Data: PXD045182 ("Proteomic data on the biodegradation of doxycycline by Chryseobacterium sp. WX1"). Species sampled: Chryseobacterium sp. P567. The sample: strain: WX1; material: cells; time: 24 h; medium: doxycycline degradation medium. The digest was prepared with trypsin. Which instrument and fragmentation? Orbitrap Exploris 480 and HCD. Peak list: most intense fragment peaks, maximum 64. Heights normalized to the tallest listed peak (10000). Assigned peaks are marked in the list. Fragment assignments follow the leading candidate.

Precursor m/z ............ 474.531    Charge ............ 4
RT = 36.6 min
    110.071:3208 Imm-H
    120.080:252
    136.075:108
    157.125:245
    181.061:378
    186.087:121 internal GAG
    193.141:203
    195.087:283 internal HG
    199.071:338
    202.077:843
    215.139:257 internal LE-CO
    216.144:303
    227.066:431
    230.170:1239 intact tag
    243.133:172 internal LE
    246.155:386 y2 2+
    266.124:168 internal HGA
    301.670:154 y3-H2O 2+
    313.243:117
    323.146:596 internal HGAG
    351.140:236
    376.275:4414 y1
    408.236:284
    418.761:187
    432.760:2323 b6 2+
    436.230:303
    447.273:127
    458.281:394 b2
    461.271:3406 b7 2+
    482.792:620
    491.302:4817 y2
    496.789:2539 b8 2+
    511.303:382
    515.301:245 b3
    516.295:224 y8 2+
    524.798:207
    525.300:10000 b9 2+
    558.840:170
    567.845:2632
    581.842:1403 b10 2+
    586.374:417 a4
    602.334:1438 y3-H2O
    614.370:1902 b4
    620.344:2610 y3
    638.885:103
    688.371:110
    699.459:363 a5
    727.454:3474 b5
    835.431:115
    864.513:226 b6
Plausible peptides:
- (tmt)-LDGVIHGAGLLEDK(tmt) (confidence 0.99)
Modifications: a TMT 6/10/11-plex tag on the N-terminus and a TMT 6/10/11-plex tag on K14 | Calculated monoisotopic mass: 1894.0930 Da | Cleavages seen: 12 of 13 | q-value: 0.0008